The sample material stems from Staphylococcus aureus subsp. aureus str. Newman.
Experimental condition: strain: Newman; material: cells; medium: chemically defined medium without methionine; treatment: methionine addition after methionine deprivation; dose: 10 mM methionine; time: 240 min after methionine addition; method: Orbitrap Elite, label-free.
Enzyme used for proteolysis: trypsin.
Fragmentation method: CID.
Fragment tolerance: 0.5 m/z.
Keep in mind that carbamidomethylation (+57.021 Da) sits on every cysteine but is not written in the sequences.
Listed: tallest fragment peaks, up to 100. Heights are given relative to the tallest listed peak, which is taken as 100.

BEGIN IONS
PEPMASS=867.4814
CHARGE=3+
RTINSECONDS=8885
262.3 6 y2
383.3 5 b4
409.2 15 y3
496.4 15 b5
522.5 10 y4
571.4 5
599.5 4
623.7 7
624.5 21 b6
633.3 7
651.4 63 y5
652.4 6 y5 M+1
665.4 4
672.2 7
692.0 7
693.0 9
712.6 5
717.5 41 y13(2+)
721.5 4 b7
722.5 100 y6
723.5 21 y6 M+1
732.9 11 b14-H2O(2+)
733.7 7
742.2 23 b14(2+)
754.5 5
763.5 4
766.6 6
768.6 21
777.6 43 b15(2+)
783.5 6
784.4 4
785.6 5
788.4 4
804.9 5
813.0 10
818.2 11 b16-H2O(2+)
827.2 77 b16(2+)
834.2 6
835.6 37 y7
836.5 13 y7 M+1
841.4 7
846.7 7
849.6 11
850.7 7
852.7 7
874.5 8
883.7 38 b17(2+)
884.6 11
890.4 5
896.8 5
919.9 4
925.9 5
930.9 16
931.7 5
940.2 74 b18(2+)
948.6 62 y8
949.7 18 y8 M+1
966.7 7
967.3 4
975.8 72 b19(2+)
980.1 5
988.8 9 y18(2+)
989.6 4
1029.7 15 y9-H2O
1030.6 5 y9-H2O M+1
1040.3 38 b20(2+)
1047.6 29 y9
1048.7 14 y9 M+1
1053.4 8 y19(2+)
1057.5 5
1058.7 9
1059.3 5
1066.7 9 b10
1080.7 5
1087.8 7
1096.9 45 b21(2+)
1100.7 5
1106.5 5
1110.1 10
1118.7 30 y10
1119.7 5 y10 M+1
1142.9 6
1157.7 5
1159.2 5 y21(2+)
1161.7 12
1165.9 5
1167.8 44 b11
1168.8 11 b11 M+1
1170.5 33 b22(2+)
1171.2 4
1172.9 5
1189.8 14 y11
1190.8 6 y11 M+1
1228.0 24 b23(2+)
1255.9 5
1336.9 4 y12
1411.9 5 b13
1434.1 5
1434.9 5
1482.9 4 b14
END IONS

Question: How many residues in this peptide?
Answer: Peptide length = 24 residues.

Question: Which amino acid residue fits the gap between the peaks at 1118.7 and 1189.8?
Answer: Observed 71.1, residue mass 71.0, matched to alanine (A).

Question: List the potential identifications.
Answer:
* SPVVLKPSEETPFAAVILAEIFDK (prob. 99%)

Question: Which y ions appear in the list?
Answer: y2, y3, y4, y5, y6, y7, y8, y9, y10, y11, y12, y13, y18, y19 and y21.